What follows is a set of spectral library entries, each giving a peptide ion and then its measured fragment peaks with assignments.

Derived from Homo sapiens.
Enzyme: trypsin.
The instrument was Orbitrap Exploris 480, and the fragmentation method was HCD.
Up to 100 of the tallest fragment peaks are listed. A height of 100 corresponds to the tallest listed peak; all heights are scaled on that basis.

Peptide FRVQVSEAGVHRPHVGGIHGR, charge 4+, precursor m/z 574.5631
| 120.0812 | 28 | (immonium F),
| 129.1024 | 100 |,
| 130.0865 | 16 |,
| 131.1183 | 27 |,
| 136.0760 | 63 |,
| 143.1174 | 12 |,
| 147.1128 | 21 |,
| 158.0924 | 12 | (y1-NH3),
| 166.0612 | 13 |,
| 175.1192 | 90 | (y1),
| 207.1131 | 14 |,
| 225.0989 | 28 |,
| 225.1238 | 12 |,
| 228.4512 | 29 |,
| 228.4840 | 45 |,
| 266.1580 | 19 | (b4++),
| 269.0826 | 27 |,
| 348.2019 | 14 | (y7++),
| 392.1182 | 15 |,
| 396.1118 | 12 |,
| 408.2274 | 15 | (y11+++),
| 420.1090 | 13 |,
| 446.1925 | 31 |,
| 458.2549 | 48 |,
| 484.2668 | 15 |,
| 489.5449 | 12 |,
| 504.2067 | 13 |,
| 507.5513 | 17 |,
| 512.2187 | 13 |,
| 512.8885 | 19 |,
| 513.2293 | 18 |,
| 513.5545 | 46 |,
| 513.7704 | 32 |,
| 517.2685 | 12 |,
| 522.7764 | 23 |,
| 522.8853 | 11 |,
| 526.2290 | 18 |,
| 531.3054 | 42 | (b4),
| 532.2925 | 26 |,
| 532.5631 | 14 |,
| 540.2247 | 16 |,
| 540.8975 | 52 |,
| 543.3090 | 26 | (y10++),
| 544.2403 | 13 |,
| 546.2391 | 24 |,
| 546.8973 | 91 |,
| 549.5683 | 39 |,
| 549.9152 | 21 |,
| 550.2476 | 35 |,
| 550.8984 | 16 |,
| 555.2490 | 13 |,
| 555.5722 | 36 |,
| 555.9246 | 53 |,
| 556.2407 | 35 |,
| 556.9183 | 13 |,
| 561.1496 | 14 |,
| 561.2505 | 28 |,
| 563.9130 | 16 |,
| 568.6039 | 19 |,
| 569.2629 | 16 |,
| 569.5960 | 23 |,
| 578.2868 | 31 |,
| 587.2986 | 48 |,
| 596.3287 | 44 | (y6),
| 611.8377 | 57 | (y11++),
| 614.2600 | 22 |,
| 628.3156 | 19 |,
| 630.3692 | 22 | (b5),
| 646.3158 | 22 |,
| 651.3427 | 76 |,
| 664.3338 | 12 |,
| 668.3107 | 11 |,
| 689.8835 | 64 | (y13++),
| 695.3850 | 16 | (y7),
| 700.3350 | 12 |,
| 703.8069 | 13 |,
| 704.3118 | 13 |,
| 706.3400 | 12 |,
| 712.8115 | 19 |,
| 713.3651 | 14 |,
| 714.3333 | 16 |,
| 715.3358 | 18 |,
| 717.4026 | 12 | (b6),
| 725.4013 | 51 | (y14++),
| 728.8555 | 62 |,
| 732.3287 | 11 |,
| 733.8163 | 13 |,
| 752.3759 | 18 |,
| 767.8859 | 12 |,
| 776.3440 | 15 |,
| 786.9280 | 12 |,
| 789.9192 | 23 | (y15++),
| 797.8618 | 17 |,
| 800.9221 | 24 | (b14++),
| 824.9197 | 13 | (y16-NH3++),
| 833.4404 | 27 | (y16++),
| 846.4560 | 34 | (b7),
| 913.4943 | 11 |,
| 929.5005 | 22 | (y9),
| 974.4998 | 21 | (b9)
Certainty: 0.99